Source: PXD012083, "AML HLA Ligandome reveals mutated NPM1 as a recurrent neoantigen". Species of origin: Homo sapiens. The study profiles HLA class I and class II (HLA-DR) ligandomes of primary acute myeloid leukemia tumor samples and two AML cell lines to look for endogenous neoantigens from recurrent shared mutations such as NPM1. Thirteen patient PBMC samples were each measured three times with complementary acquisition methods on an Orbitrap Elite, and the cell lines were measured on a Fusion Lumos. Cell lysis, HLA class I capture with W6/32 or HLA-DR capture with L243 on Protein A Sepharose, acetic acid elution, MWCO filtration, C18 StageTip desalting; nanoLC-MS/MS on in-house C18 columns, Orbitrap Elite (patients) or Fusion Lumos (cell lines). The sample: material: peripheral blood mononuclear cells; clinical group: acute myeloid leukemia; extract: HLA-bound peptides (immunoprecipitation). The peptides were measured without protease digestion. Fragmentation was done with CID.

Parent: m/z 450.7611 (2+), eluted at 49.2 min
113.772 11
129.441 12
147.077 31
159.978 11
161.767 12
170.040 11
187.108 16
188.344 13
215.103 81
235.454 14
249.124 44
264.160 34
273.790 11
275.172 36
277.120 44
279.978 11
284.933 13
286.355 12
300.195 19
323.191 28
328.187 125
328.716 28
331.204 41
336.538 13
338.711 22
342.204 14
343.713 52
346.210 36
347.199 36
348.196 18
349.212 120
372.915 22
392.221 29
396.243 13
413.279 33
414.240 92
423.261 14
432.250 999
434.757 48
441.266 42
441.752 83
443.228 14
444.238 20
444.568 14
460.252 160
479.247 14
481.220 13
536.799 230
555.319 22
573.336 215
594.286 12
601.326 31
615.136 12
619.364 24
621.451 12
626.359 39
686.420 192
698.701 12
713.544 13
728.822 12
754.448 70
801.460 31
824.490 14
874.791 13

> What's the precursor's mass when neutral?
The m/z less the proton mass (1.00728), all multiplied by 2, is 899.508 Da.

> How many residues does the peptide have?
8 amino acid residues.

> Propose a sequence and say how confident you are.
  VDIINAKQ	99%

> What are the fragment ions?
y1 (147.077); a2 (187.108); b2 (215.103); y2 (275.172); a3 (300.195); b3 (328.187); int(DII) (342.204); y6²⁺ (343.713); y3 (346.210); y7-H2O²⁺ (392.221); a4 (413.279); b4-H2O (423.261); b4 (441.266); p-H2O²⁺ (441.752); y4-NH3 (443.228); y4 (460.252); b5 (555.319); y5 (573.336); b6 (626.359); y6 (686.420); b7 (754.448)

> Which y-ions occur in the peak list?
y1, y2, y3, y4, y5 and y6.

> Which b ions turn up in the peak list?
b2, b3, b4, b5, b6 and b7.